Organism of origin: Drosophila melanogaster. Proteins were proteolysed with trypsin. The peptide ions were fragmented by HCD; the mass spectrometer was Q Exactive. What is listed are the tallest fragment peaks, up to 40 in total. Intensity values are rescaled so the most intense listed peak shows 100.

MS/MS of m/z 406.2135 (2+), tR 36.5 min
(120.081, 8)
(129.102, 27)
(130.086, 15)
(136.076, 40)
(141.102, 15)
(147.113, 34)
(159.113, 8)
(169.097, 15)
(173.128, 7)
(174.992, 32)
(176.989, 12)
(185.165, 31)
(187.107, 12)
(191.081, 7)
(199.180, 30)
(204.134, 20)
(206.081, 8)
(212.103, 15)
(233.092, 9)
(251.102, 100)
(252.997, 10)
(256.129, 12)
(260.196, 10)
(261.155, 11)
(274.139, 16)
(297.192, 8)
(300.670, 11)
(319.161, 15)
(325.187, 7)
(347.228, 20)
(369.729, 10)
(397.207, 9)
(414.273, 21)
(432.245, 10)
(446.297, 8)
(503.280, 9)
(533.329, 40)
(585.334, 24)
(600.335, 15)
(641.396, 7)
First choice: DYSVSIK 50% / DYSVSLK 50%
These differ only by I and L, which have the same mass.
Explained peaks for the first candidate:
m/z 129.102: y1-H2O
m/z 130.086: y1-NH3
m/z 136.076: imm Y
m/z 147.113: y1
m/z 251.102: a2
m/z 256.129: int. SVS-H2O
m/z 260.196: y2
m/z 274.139: int. SVS
m/z 347.228: y3
m/z 397.207: prec-H2O++
m/z 446.297: y4
m/z 533.329: y5